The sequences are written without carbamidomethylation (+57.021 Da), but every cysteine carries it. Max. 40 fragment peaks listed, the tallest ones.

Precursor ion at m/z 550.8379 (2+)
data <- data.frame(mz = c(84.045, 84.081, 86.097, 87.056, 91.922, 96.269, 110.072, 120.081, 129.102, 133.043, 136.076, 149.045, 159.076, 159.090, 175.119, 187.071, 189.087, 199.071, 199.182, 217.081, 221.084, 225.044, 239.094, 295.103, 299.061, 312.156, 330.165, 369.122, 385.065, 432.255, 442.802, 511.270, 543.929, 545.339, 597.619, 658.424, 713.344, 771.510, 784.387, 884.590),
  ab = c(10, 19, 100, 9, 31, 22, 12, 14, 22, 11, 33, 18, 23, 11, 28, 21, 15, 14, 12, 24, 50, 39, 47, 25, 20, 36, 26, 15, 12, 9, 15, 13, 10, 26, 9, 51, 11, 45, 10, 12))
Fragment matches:
* 175.12 = y1
* 545.34 = y4
* 658.42 = y5
* 771.51 = y6
* 884.59 = y7
* 442.80 = y7^2+
* 217.08 = b2
* 330.17 = b3
* 199.07 = b2-H2O
* 312.16 = b3-H2O
* 189.09 = a2
* 84.05 = immonium E-H2O
* 84.08 = immonium K-NH3
* 86.10 = immonium L/I
Best candidate: ESIILKLER
Reliability: 0.98
Other contenders: none
Modifications: none
Formula: C49H89N13O15
Theoretical neutral mass: 1099.6601 Da
Cleavages seen: 5 of 8
Taxon: Homo sapiens
Measured neutral mass: 1099.661 Da

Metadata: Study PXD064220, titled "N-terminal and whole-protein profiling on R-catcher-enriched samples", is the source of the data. Material from Homo sapiens was analysed. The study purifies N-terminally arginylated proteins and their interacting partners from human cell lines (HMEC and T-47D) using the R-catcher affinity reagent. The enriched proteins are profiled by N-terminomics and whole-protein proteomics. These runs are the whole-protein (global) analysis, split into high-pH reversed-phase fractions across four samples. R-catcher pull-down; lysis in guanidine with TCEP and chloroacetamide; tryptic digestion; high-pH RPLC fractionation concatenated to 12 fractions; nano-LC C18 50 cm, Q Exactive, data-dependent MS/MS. Sample details: material: cell line lysate, R-catcher-enriched proteins; treatment: R-catcher pull-down (N-terminal arginylation binder); extract: whole-protein tryptic digest, high-pH RPLC fractionated; fraction: high-pH fraction 11. The digest was prepared with trypsin. Fragmentation: HCD; instrument: Q Exactive.